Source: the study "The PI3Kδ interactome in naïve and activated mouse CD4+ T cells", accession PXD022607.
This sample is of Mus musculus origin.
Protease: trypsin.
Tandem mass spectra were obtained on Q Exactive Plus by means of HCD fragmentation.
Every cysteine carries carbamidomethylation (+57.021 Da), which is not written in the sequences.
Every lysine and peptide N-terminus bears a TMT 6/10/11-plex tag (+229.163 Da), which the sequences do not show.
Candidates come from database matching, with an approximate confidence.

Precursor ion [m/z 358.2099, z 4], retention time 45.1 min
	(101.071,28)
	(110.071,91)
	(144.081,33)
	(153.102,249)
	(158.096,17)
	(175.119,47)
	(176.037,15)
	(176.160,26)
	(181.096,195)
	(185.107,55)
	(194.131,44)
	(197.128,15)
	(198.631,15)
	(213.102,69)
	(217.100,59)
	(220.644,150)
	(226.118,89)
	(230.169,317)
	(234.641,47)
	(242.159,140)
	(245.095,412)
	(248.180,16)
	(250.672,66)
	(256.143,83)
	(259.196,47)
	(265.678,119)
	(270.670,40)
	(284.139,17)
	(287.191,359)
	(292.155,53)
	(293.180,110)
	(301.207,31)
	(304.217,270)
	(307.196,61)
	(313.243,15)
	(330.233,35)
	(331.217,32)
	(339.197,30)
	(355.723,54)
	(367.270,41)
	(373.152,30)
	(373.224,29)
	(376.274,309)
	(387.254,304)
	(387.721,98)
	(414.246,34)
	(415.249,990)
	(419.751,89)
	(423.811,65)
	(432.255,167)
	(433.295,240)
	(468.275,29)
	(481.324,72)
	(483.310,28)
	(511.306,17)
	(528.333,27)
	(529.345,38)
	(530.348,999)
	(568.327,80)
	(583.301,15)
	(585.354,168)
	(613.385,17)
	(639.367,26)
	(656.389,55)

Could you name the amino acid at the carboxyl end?
K = lysine.

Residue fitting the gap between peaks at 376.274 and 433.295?
The difference is 57.021, which corresponds to glycine (G), residue mass 57.021.

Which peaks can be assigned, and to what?
y1 at 376.274; y2 at 433.295; y3 at 530.348; y3^2 at 265.678; y4^2 at 339.197; y5^2 at 387.721; b1 at 287.191; b2 at 415.249; b3 at 528.333; b4 at 585.354; b5 at 656.389; y4-CH4SO at 613.385; y4-CH4SO^2 at 307.196; y5-CH4SO^2 at 355.723; b3-NH3 at 511.306; b4-NH3 at 568.327; b5-NH3 at 639.367; a1 at 259.196; a2 at 387.254; internal PM(ox)-CO at 217.100; internal GAP at 226.118; internal PM(ox) at 245.095; internal GAPM(ox) at 373.152; Imm-Q at 101.071; whole tag at 230.169

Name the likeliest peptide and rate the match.
GQIGAPM(ox)PGK - almost certain, 99%

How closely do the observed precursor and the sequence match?
That is an error of -4.2 ppm, since the calculated m/z is 358.2114.

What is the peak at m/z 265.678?
The peak at m/z 265.678 comes from y3^2, that is, the last 3 residues (PGK), charge 2+.

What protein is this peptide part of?
Pyruvate carboxylase, mitochondrial (Pc, Q05920), residues 1110 to 1119 (other genes whose proteins hold it: 1).

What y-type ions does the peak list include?
y1, y2, y3, y4 and y5.